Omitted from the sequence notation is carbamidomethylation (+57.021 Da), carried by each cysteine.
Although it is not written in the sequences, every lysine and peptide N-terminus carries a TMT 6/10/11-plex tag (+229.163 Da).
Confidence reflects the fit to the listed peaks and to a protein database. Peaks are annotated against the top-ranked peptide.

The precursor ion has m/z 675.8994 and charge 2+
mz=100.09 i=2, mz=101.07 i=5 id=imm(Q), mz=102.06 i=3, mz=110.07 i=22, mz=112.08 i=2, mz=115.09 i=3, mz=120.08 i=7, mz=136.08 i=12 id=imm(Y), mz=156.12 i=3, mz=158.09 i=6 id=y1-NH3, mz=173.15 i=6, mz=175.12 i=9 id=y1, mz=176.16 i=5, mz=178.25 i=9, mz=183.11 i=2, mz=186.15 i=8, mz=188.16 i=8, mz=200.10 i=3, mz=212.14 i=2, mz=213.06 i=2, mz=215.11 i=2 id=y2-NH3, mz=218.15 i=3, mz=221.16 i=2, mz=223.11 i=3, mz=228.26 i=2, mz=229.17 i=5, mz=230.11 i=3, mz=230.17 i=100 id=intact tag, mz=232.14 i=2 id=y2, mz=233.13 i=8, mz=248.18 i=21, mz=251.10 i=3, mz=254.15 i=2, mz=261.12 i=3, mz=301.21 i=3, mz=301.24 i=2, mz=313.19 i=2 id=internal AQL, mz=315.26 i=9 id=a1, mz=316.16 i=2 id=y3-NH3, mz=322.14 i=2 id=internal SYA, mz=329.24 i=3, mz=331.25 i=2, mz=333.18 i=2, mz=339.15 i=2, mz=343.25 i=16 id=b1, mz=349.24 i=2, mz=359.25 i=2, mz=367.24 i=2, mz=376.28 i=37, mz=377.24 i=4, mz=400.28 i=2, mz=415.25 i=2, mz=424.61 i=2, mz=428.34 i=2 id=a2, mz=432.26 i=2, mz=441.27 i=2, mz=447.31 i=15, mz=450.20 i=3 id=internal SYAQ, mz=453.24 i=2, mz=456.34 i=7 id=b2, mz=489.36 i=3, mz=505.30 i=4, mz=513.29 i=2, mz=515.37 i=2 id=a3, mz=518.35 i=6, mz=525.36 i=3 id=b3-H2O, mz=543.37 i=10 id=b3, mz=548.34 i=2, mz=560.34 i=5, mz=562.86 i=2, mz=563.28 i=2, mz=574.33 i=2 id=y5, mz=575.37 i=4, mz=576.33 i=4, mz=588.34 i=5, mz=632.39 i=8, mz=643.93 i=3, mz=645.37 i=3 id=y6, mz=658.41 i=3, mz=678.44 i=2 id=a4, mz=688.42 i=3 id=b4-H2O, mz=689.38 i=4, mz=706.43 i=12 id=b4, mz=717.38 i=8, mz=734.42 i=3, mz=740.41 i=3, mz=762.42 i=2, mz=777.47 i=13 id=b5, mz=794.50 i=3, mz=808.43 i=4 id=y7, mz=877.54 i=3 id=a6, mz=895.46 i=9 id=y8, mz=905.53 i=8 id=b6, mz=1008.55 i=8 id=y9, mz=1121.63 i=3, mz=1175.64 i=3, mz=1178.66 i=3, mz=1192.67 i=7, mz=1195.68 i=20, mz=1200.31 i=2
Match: LISYAQLTGR
ID confidence: firm
Alternative assignments: n/a
PTMs: only the fixed ones | Elemental formula: C58[13C]4H104N15[15N]O17 | Share of listed intensity explained: 43% | Precursor neutral mass: 1349.784 Da | Residues whose order the peaks leave open: L7-T8

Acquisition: The sample is from Homo sapiens. Conditions of this sample: material: secretome (cell culture supernatant). Digestion of the proteins employed trypsin. For these measurements the instrument was Q Exactive.